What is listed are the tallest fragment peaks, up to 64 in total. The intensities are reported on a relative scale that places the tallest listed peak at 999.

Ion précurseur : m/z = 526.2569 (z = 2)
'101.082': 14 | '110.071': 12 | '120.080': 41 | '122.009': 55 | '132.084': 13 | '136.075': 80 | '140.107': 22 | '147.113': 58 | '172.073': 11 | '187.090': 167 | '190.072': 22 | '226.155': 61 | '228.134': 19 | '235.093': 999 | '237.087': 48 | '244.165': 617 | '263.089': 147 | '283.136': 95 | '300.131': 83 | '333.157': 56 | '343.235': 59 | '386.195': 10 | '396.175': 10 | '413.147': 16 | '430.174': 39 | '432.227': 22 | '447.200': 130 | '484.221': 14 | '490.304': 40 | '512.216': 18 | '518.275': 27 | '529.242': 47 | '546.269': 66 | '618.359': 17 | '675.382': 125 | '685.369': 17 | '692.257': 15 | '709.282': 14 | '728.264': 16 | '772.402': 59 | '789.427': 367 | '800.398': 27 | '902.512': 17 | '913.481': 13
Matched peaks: 120.080 is imm F, 122.009 is a1, 147.113 is y1, 172.073 is int(NG), 226.155 is y2-H2O, 228.134 is int(LN), 235.093 is a2, 244.165 is y2, 263.089 is b2, 300.131 is int(NGQ), 333.157 is int(GQF), 343.235 is y3, 432.227 is int(GQFV), 447.200 is int(NGQF), 490.304 is y4, 618.359 is y5, 675.382 is y6, 692.257 is b6-NH3, 709.282 is b6, 772.402 is y7-NH3, 789.427 is y7, 902.512 is y8
Possible peptides:
  C(+45.99)LNGQFVPK - very strong, 99%
Mods: methylthio (MMTS) blocking on C1 | Calculated monoisotopic mass: 1050.4991 Da | Mass error: +0.2 ppm | Share of listed intensity explained: 79% | Bond coverage: 8 of 8 | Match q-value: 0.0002 | Protein: Sushi domain-containing protein (HPBE_LOCUS13571, A0A183FY74) | Termini: one end was not made by the enzyme | Stretches of unproven order: none

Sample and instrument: The sample derives from Heligmosomoides polygyrus bakeri. The sample: material: excretory-secretory products; time: L4 stage (6 days post infection). Enzymatic digestion was performed using trypsin. Measured on LTQ Orbitrap Elite.